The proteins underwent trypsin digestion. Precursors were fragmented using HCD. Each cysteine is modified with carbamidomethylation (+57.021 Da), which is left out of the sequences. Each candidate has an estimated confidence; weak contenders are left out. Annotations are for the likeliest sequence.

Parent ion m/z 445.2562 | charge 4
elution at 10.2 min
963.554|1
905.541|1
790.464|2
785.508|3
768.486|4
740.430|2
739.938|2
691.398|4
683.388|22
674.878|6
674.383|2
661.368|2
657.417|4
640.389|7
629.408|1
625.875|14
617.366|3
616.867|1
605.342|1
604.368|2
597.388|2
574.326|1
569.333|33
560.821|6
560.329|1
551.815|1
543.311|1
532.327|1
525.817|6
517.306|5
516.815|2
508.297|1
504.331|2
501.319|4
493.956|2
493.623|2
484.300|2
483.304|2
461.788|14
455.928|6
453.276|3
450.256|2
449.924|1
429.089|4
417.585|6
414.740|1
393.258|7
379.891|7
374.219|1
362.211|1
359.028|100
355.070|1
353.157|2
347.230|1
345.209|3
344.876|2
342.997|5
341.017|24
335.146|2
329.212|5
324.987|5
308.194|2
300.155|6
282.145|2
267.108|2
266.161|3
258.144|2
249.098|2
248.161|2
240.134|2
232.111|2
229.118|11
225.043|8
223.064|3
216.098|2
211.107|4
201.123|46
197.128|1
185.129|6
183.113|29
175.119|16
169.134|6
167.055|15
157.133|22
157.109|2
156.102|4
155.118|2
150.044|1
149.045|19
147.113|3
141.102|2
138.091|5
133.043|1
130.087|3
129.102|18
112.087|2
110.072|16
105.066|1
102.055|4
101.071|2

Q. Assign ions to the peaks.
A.
  101.071 imm. Q
  102.055 a1
  110.072 imm. H
  112.087 imm. R-NH3
  157.109 y1-H2O
  157.133 internal-AL-CO
  175.119 y1
  185.129 internal-AL
  201.123 a2
  211.107 b2-H2O
  216.098 internal-SQ
  229.118 b2
  266.161 internal-HK
  282.145 b3-H2O
  300.155 b3
  308.194 y8+++
  329.212 y6++
  335.146 internal-SQH-H2O
  353.157 internal-SQH
  379.891 y10+++
  393.258 y7++
  417.585 y11+++
  453.276 y8-NH3++
  455.928 y12+++
  461.788 y8++
  484.300 y4-NH3
  493.623 y13+++
  493.956 y13+++ isotope
  517.306 y14+++
  525.817 y9++
  560.329 y10-H2O++
  560.821 y10-NH3++
  569.333 y10++
  616.867 y11-H2O++
  617.366 y11-NH3++
  625.875 y11++
  640.389 y6-NH3
  657.417 y6
  674.383 y12-H2O++
  683.388 y12++
  768.486 y7-NH3
  785.508 y7
  905.541 y8-NH3

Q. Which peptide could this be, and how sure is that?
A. EVALDLSQHKGVAVRR
Assignment confidence: near certain, 99%
Runners-up: nothing close

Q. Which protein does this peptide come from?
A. Sulfhydryl oxidase 1 (QSOX1, O00391), residues 202 to 217.

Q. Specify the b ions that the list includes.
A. b2 and b3.

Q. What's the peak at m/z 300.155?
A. The ion b3 accounts for m/z 300.155: the first 3 residues (EVA), charge 1+.